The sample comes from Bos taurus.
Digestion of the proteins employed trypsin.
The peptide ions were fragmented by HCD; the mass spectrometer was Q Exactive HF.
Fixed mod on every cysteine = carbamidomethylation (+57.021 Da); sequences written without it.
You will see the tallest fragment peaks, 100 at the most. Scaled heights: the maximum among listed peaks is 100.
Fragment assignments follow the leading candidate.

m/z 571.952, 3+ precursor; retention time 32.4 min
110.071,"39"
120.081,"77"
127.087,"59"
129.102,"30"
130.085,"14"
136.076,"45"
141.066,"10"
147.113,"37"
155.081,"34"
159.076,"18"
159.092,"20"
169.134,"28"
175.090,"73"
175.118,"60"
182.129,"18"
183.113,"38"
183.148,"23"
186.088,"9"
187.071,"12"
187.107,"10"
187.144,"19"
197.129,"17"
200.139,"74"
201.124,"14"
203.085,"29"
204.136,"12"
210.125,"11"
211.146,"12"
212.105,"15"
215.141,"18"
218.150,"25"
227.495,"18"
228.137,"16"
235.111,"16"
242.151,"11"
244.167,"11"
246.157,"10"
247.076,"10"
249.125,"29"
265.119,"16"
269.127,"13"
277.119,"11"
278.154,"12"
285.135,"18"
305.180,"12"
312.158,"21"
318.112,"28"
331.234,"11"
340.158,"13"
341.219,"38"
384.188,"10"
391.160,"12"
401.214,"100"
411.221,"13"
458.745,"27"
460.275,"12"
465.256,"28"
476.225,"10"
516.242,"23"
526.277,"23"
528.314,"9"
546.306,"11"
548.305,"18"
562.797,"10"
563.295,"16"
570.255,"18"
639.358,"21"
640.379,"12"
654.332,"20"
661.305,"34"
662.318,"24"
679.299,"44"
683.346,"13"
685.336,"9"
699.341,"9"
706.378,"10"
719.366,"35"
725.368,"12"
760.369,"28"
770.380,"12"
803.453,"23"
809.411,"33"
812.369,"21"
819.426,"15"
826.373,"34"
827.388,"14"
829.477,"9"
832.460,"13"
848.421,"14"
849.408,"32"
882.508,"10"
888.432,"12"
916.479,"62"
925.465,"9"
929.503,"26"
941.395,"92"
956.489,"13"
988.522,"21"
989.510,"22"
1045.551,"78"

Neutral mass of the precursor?
1712.834 Da, from (m/z − 1.00728) × 3.

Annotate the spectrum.
175.118: y1+ | 476.225: y3+ | 661.305: y5+ | 760.369: y6+ | 888.432: y7+ | 285.135: b2+ | 526.277: b4+ | 654.332: b5+ | 725.368: b6+ | 770.380: b13++ | 110.071: H immonium | 120.081: F immonium | 159.092: W immonium

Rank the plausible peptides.
HFLQQATQVNAWDR
Estimated confidence: 99%
Probably co-isolated: AMDFYDPER (2+), giving 203.085: b2+ | 318.112: b3+ | 401.214: y3+ | 516.242: y4+ | 679.299: y5+ | 826.373: y6+ | 941.395: y7+